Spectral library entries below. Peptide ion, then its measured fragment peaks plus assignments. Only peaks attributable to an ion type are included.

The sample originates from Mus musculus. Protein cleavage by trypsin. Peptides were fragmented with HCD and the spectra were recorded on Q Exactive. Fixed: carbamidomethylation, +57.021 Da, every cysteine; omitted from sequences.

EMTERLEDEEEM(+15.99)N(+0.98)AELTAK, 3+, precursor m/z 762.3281
218.15 (0.19) (y2)
233.09 (0.27) (a2)
319.20 (0.35) (y3)
432.28 (0.23) (y4)
447.71 (0.10) (y8++)
561.32 (0.36) (y5)
629.27 (0.11) (b5-H2O)
632.36 (0.49) (y6)
742.35 (0.18) (b6-H2O)
747.39 (1.00) (y7)
830.42 (0.22) (y8-CH4SO)
871.39 (0.35) (b7-H2O)
894.42 (0.37) (y8)
959.46 (0.15) (y9-CH4SO)
1004.44 (0.44) (b8)
1012.95 (0.15) (y17++)
1115.46 (0.35) (b9-H2O)
1133.47 (0.21) (b9)
1244.50 (0.20) (b10-H2O)
1262.51 (0.24) (b10)
1391.57 (0.13) (b11)
Est. probability: 99%

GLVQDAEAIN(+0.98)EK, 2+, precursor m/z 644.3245
101.07 (0.28) (imm. Q)
102.06 (0.22) (imm. E)
129.10 (0.99) (y1-H2O)
130.09 (0.19) (y1-NH3)
143.12 (1.00) (a2)
147.11 (0.62) (y1)
171.11 (0.79) (b2)
258.14 (0.39) (y2-H2O)
270.18 (0.25) (b3)
276.15 (0.83) (y2)
387.15 (0.16) (internal DAEA)
391.18 (1.00) (y3)
429.20 (0.12) (internal EAIN(+0.98))
500.73 (0.21) (y9-H2O++)
504.27 (0.20) (y4)
575.30 (0.33) (y5)
775.38 (0.20) (y7)
890.41 (0.48) (y8)
1001.44 (0.37) (y9-NH3)
1018.47 (0.17) (y9)
Est. probability: 99%

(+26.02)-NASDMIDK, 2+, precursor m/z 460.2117
84.08 (0.77) (imm. K-NH3)
86.10 (1.00) (imm. L/I)
88.04 (0.22) (imm. D)
104.05 (0.29) (imm. M)
113.07 (0.77) (a1)
129.10 (0.89) (y1-H2O)
130.09 (0.33) (y1-NH3)
141.07 (0.21) (b1)
147.11 (0.48) (y1)
184.11 (0.49) (a2)
212.10 (0.26) (b2)
244.13 (0.09) (y2-H2O)
262.14 (0.58) (y2)
334.11 (0.16) (internal SDM)
375.22 (0.20) (y3)
397.13 (0.09) (b4-NH3)
414.16 (0.10) (b4)
506.26 (0.25) (y4)
621.29 (0.16) (y5)
708.32 (0.32) (y6)
Est. probability: 90%

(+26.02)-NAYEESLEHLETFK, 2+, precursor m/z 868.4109
120.08 (0.11) (imm. F)
129.10 (0.19) (y1-H2O)
130.09 (0.09) (y1-NH3)
136.08 (0.27) (imm. Y)
141.07 (0.08) (b1)
147.11 (0.13) (y1)
173.13 (0.04) (internal SL-CO)
184.11 (0.54) (a2)
201.12 (0.05) (internal SL)
212.10 (1.00) (b2)
294.18 (0.10) (y2)
347.17 (0.14) (a3)
375.17 (0.14) (b3)
395.23 (0.09) (y3)
504.21 (0.04) (b4)
506.26 (0.04) (y4-H2O)
524.27 (0.10) (y4)
607.80 (0.04) (y10-H2O++)
616.81 (0.04) (y10++)
633.25 (0.05) (b5)
637.35 (0.10) (y5)
774.42 (0.17) (y6)
903.45 (0.11) (y7)
1016.53 (0.08) (y8)
1103.56 (0.15) (y9)
1232.61 (0.19) (y10)
1343.65 (0.12) (y11-H2O)
1344.63 (0.05) (y11-NH3)
1361.65 (0.24) (y11)
1524.71 (0.17) (y12)
Est. probability: 90%

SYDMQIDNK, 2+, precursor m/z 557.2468
84.04 (0.05) (imm. Q-NH3)
84.08 (0.08) (imm. K-NH3)
86.10 (0.09) (imm. L/I)
87.06 (0.07) (imm. N)
101.07 (0.09) (imm. Q)
104.05 (0.03) (imm. M)
129.10 (0.18) (y1-H2O)
130.09 (0.06) (y1-NH3)
136.08 (0.27) (imm. Y)
147.11 (0.06) (y1)
214.15 (0.02) (internal QI-CO)
219.08 (0.05) (internal DM-CO)
223.11 (1.00) (a2)
242.15 (0.02) (internal QI)
244.13 (0.03) (y2-NH3)
247.07 (0.04) (internal DM)
251.10 (0.12) (b2)
260.11 (0.05) (internal MQ)
261.15 (0.18) (y2)
279.10 (0.05) (internal YD)
357.18 (0.03) (internal QID)
359.15 (0.02) (y3-NH3)
366.13 (0.15) (b3)
375.13 (0.11) (internal DMQ)
376.18 (0.11) (y3)
472.24 (0.02) (y4-NH3)
488.22 (0.02) (internal DMQI)
489.27 (0.09) (y4)
599.31 (0.03) (y5-H2O)
600.30 (0.03) (y5-NH3)
617.32 (0.03) (y5)
748.36 (0.08) (y6)
863.39 (0.16) (y7)
Est. probability: 99%